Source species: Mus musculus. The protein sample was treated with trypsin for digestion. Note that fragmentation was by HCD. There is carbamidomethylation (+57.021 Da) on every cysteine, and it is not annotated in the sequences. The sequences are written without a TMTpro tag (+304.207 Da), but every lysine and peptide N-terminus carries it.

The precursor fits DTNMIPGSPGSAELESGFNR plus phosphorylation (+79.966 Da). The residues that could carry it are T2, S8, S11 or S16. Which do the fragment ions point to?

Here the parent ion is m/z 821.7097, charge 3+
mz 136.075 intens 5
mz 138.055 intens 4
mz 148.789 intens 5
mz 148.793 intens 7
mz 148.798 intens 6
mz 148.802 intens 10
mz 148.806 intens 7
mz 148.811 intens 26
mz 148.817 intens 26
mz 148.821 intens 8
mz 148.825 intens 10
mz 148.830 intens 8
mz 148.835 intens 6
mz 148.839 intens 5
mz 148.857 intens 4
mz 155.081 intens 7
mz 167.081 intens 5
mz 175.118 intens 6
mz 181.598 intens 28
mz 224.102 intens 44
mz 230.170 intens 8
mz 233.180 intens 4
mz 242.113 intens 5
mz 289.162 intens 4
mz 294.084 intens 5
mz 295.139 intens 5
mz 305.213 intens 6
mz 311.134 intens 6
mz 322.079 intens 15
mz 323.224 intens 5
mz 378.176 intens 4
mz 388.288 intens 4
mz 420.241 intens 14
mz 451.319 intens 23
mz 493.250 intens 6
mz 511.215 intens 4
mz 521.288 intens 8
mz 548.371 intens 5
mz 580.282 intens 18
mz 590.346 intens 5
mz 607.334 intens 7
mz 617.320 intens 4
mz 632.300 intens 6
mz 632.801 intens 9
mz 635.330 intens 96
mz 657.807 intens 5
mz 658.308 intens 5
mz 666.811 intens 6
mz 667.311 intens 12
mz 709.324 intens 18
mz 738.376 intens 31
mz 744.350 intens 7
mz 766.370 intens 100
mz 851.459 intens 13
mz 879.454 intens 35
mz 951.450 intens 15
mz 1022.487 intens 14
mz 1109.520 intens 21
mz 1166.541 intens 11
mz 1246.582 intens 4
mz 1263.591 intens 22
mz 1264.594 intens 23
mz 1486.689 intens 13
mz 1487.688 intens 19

y10 at 1109.520, y11 at 1166.541 and y12 at 1263.591 will fit S8 but will not fit S11. When tested against b3 at 635.330, b4 at 766.370 and b5 at 879.454, the placement at S8 holds and the placement at T2 does not. y5 at 580.282, y10 at 1109.520 and y12 at 1263.591 will fit S8 but will not fit S16. The site is S8, and the peptide is written DTNMIPGS(+79.97)PGSAELESGFNR.

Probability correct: 99%
Fragment matches: {"175.12": "y1", "289.16": "y2", "493.25": "y4", "580.28": "y5", "709.32": "y6", "951.45": "y8", "1022.49": "y9", "1109.52": "y10", "1166.54": "y11", "1263.59": "y12", "632.30": "y12^2+", "420.24": "b1", "521.29": "b2", "635.33": "b3", "766.37": "b4", "879.45": "b5", "666.81": "y13-98^2+", "1486.69": "y15-98", "617.32": "b3-18", "607.33": "a3", "738.38": "a4", "851.46": "a5", "155.08": "internal-PG", "224.10": "internal-PGS-18", "242.11": "internal-PGS", "322.08": "internal-PGS(+79.97)", "305.21": "cleaved tag", "632.80": "y12^2+ isotope", "1264.59": "y12 isotope", "1487.69": "y15-98 isotope"}